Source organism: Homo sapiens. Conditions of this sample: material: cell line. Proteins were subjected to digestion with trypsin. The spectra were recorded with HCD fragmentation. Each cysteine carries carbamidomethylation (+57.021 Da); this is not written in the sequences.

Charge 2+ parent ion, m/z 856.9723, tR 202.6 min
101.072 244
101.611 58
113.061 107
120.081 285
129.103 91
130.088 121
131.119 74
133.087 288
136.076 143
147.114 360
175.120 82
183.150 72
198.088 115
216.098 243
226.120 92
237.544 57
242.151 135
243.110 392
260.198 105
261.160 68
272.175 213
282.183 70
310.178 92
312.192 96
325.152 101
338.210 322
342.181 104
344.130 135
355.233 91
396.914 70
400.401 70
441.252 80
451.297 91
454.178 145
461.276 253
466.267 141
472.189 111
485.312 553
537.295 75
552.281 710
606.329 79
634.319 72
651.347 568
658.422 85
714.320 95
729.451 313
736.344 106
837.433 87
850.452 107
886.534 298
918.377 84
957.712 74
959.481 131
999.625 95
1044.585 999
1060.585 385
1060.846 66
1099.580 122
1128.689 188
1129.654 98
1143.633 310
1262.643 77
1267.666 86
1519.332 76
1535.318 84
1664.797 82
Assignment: Q[+0.9840]VVNQVWEAADVLIK (low); QVVNQ[+0.9840]VWEAADVLIK (very low); QVVNQVWEAADVLIK as its M+1 isotope (very low); QVVN[+0.9840]QVWEAADVLIK (very low)
From protein: E3 ubiquitin-protein ligase HUWE1 (HUWE1, Q7Z6Z7)
Protein positions: 1483-1497
Protein's organism: Homo sapiens
Neutral mass: 1711.930 Da
Fragment annotation, assuming the first: 101.072 (immonium Q) | 129.103 (y1-H2O) | 130.088 (y1-NH3) | 147.114 (y1) | 260.198 (y2) | 310.178 (b3-H2O) | 342.181 (int VNQ) | 552.281 (b5-H2O) | 651.347 (b6-H2O) | 658.422 (y6) | 729.451 (y7) | 837.433 (b7-H2O) | 1044.585 (y9) | 1143.633 (y10)